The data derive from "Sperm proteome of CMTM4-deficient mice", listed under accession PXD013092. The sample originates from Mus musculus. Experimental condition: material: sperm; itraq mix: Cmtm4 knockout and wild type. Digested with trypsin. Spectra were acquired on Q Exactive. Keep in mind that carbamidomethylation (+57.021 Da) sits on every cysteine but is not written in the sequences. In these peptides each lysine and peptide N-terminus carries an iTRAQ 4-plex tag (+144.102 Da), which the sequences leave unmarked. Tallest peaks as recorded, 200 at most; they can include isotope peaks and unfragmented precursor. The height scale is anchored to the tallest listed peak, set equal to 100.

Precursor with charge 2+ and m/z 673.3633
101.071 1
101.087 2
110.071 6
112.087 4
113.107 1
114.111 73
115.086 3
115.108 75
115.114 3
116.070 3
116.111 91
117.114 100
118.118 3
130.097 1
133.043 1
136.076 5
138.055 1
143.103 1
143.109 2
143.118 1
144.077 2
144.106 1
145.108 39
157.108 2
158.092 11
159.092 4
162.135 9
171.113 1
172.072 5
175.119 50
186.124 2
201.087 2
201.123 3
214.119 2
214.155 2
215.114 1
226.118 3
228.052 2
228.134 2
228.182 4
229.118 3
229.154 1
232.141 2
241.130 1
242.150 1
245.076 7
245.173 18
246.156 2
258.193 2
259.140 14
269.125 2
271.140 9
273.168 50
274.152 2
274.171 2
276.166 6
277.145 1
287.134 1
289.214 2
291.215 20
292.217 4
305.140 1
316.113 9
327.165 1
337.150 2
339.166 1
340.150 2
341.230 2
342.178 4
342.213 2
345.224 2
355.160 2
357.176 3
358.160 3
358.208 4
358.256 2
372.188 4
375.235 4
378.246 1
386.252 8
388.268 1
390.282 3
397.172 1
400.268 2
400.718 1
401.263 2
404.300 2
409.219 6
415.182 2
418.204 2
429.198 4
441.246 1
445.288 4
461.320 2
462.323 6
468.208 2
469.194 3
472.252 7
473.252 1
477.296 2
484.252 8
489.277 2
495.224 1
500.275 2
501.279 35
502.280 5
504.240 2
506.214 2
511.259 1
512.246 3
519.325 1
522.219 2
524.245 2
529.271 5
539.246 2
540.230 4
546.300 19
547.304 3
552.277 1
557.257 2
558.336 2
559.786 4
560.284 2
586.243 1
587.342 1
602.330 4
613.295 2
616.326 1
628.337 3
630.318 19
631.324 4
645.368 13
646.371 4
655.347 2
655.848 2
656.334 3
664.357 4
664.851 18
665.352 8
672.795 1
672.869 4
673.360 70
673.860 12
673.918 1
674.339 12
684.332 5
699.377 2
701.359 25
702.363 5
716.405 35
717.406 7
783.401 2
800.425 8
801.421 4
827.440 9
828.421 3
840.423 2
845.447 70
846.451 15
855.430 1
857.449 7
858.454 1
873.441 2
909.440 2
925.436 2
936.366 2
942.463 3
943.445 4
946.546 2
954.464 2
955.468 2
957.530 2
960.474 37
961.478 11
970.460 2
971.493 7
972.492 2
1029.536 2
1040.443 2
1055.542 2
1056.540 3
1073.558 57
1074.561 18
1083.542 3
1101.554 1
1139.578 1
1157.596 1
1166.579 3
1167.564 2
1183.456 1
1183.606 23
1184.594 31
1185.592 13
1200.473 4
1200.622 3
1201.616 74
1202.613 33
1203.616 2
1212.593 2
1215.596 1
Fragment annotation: {"175.12": "y1+ +R", "276.17": "y2+ +T", "375.24": "y3+ +V", "489.28": "y4+ +N", "546.30": "y5+ +G", "645.37": "y6+ +V", "716.41": "y7+ +A", "845.45": "y8+ +E", "960.47": "y9+ +D", "1073.56": "y10+ +L", "273.17": "b1+ +Q", "386.25": "b2+ +L", "501.28": "b3+ +D", "630.32": "b4+ +E", "701.36": "b5+ +A", "800.43": "b6+ +V", "857.45": "b7+ +G", "971.49": "b8+ +N", "157.11": "y1-H2O+", "158.09": "y1-NH3+", "259.14": "y2-NH3+", "358.21": "y3-NH3+", "472.25": "y4-NH3+", "529.27": "y5-NH3+", "628.34": "y6-NH3+", "699.38": "y7-NH3+", "827.44": "y8-H2O+", "828.42": "y8-NH3+", "942.46": "y9-H2O+", "943.45": "y9-NH3+", "1055.54": "y10-H2O+", "1056.54": "y10-NH3+", "484.25": "b3-NH3+", "613.30": "b4-NH3+", "684.33": "b5-NH3+", "783.40": "b6-NH3+", "840.42": "b7-NH3+", "954.46": "b8-NH3+", "245.17": "a1+", "358.26": "a2+", "602.33": "a4+", "664.36": "precursor-H2O++", "664.85": "precursor-NH3++", "673.36": "precursor++", "143.12": "AV-CO internal", "144.08": "GN-CO internal", "171.11": "AV internal", "172.07": "GN internal", "186.12": "NV-CO internal", "201.09": "EA internal", "201.12": "VT internal", "214.12": "NV internal", "228.13": "AVG internal", "229.12": "LD internal", "245.08": "DE internal", "271.14": "VGN internal", "316.11": "DEA internal", "340.15": "LDE-H2O internal", "342.18": "AVGN internal", "357.18": "EAVG internal", "358.16": "LDE internal", "372.19": "GNVT internal", "415.18": "DEAV internal", "429.20": "LDEA internal", "101.07": "imm Q", "112.09": "imm R-NH3", "145.11": "whole tag", "114.11": "reporter ion", "115.11": "reporter ion", "115.11": "reporter ion", "116.11": "reporter ion", "117.11": "reporter ion", "118.12": "reporter ion isotope", "274.17": "b1+ isotope", "473.25": "y4-NH3+ isotope", "502.28": "b3+ isotope", "547.30": "y5+ isotope", "631.32": "b4+ isotope", "646.37": "y6+ isotope", "665.35": "precursor-NH3++ isotope", "673.86": "precursor++ isotope", "702.36": "b5+ isotope", "717.41": "y7+ isotope", "801.42": "b6+ isotope", "846.45": "y8+ isotope", "858.45": "b7+ isotope", "955.47": "b8-NH3+ isotope", "961.48": "y9+ isotope", "972.49": "b8+ isotope", "1074.56": "y10+ isotope"}
Sequence: QLDEAVGNVTR
Match probability: 0.99
Elemental formula: C53[13C]3H96N17[15N]O20; Cleavages seen: 10 of 10; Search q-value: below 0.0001; Source protein: A-kinase anchor protein 3 (Akap3, O88987); Position in protein: 843-853; Protein's organism: Mus musculus; Observed mass: 1344.712 Da; Stretches of unproven order: none